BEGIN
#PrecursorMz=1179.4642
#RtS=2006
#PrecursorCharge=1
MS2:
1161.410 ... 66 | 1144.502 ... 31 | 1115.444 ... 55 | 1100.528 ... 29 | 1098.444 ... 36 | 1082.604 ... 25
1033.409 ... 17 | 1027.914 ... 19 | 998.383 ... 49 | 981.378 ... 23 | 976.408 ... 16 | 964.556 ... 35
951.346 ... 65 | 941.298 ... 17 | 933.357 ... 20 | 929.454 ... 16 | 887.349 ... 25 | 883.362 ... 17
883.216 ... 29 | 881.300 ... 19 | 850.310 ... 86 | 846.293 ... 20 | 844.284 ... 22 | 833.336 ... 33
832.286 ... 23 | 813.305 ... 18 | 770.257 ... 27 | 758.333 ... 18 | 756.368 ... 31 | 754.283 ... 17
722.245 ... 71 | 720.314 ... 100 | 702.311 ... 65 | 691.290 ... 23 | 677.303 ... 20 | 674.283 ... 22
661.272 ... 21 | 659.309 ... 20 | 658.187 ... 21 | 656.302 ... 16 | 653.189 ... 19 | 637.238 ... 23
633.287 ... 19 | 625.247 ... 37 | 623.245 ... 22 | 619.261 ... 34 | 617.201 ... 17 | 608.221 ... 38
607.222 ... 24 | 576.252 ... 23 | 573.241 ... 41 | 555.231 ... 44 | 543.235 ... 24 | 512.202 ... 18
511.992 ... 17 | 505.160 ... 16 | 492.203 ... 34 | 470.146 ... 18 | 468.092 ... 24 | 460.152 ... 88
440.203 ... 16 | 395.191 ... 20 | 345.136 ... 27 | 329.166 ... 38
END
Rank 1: EVTQDFMM(+15.99)Y 0.90; alternatively EVTQDFM(+15.99)MY 0.05
The site of the modification is ambiguous.
Modified residues: oxidation on M8
Chemical formula: C51H74N10O18S2
Calculated mass: 1178.4624 Da
Bonds covered: 6 of 8
Organism: Homo sapiens
Peak identities for the first candidate:
mz,ion
460.152,y_3
607.222,y_4
722.245,y_5
850.310,y_6
951.346,y_7
573.241,b_5
720.314,b_6
998.383,b_8
832.286,y_6-H2O
887.349,y_7-CH4SO
440.203,b_4-H2O
555.231,b_5-H2O
702.311,b_6-H2O
833.336,b_7-H2O
345.136,int. TQD
492.203,int. TQDF

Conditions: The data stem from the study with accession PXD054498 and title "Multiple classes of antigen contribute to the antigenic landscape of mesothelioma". Taxon: Homo sapiens. Recorded for this sample: material: pleural effusion cells; clinical group: epithelioid malignant pleural mesothelioma; extract: HLA class I peptides (W6/32 immunoprecipitation). Digestion: none; peptides measured without protease treatment. The instrument was Bruker Daltonics timsTOF series.